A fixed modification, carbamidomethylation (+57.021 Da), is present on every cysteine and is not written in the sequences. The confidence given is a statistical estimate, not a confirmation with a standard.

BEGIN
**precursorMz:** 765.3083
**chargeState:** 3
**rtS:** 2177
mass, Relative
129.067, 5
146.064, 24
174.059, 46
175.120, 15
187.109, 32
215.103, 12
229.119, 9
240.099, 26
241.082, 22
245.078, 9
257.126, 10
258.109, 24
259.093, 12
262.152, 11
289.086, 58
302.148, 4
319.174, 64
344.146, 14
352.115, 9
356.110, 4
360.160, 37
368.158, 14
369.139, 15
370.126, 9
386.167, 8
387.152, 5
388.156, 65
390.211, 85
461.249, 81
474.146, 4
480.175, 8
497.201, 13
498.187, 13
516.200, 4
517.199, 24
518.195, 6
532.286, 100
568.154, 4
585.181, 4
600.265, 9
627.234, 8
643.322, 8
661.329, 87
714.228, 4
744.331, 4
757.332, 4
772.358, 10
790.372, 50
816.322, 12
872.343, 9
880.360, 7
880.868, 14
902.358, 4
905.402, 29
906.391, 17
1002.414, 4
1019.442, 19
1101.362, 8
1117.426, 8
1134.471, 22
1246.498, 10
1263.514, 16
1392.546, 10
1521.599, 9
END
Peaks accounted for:
y1	175.120
y2	262.152
y3	319.174
y4	390.211
y5	461.249
y6	532.286
y7	661.329
y8	790.372
y9	905.402
y10	1019.442
y11	1134.471
y12	1263.514
y13	1392.546
y14	1521.599
b1	174.059
b2	289.086
b3	388.156
b4	517.199
b7	902.358
y3-NH3	302.148
y7-H2O	643.322
y8-H2O	772.358
y10-NH3	1002.414
y12-NH3	1246.498
y15-H2O++	816.322
y16-H2O++	880.360
a1	146.064
a3	360.160
internal-AG	129.067
internal-DV-CO	187.109
internal-DV	215.103
internal-VE	229.119
internal-EQ-H2O	240.099
internal-EE-H2O	241.082
internal-ED	245.078
internal-QQ	257.126
internal-EQ	258.109
internal-EE	259.093
internal-DVE	344.146
internal-EQQ-H2O	368.158
internal-EQQ	386.167
internal-QEE	387.152
internal-EDND	474.146
internal-QEEE	516.200
y16-H2O++ iso1	880.868
First choice: [Acetyl]-MDVEQQEEEDNDEEAAAGSR
Assignment confidence: 0.99
Could also be: none close
PTMs: acetylation on the N-terminus
Calculated mass: 2292.8924 Da
Mass error: +4.6 ppm
Intensity explained: 88%
Bond coverage: 18 of 19
Order not fixed by the main ion series: none

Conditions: The biological source of the sample is Homo sapiens. Peptides were fragmented with HCD.